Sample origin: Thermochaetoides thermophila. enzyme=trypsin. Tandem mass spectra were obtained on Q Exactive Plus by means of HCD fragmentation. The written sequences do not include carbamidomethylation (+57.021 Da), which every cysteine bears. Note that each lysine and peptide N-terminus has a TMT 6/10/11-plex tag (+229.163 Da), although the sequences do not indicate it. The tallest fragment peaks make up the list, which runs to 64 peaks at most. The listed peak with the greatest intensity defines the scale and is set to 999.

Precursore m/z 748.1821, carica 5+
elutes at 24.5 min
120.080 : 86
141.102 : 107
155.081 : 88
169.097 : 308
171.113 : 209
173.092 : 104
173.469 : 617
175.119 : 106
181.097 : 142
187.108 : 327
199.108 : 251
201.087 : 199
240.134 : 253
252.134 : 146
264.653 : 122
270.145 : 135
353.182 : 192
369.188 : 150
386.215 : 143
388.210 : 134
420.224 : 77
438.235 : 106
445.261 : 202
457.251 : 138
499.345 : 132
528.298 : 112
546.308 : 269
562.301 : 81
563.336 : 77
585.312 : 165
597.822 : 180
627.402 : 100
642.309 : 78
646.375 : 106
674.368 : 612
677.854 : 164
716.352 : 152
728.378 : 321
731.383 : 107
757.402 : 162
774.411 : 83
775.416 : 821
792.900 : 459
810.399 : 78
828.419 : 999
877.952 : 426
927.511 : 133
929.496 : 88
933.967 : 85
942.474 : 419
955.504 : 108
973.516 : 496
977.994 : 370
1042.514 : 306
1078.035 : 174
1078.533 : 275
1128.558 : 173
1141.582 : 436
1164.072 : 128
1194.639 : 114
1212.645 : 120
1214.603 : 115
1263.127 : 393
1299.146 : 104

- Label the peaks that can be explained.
  175.119 y1
386.215 y3
457.251 y4
585.312 y5
716.352 y6
677.854 y13^2+
728.378 y14^2+
792.900 y15^2+
828.419 y16^2+
877.952 y17^2+
942.474 y18^2+
977.994 y19^2+
1042.514 y20^2+
1078.035 y21^2+
1128.558 y22^2+
1164.072 y23^2+
1214.603 y24^2+
1263.127 y25^2+
445.261 b2
546.308 b3
674.368 b4
775.416 b5
973.516 b7
1212.645 b10
369.188 y3-NH3
933.967 y18-NH3^2+
528.298 b3-H2O
757.402 b5-H2O
955.504 b7-H2O
1194.639 b10-H2O
646.375 a4
141.102 int(PA-CO)
155.081 int(TA-H2O)
169.097 int(PA)
171.113 int(VA)
173.092 int(TA)
181.097 int(TP-H2O)
199.108 int(TP)
201.087 int(AE)
240.134 int(PAA)
252.134 int(TPA-H2O)
270.145 int(TPA)
438.235 int(PTPAA)
1078.533 y21^2+ isotope

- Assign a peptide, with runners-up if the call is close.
  SQTQTPTPAAPTATAEAEVAETGRPASAVMQAPNR (confident, 99%)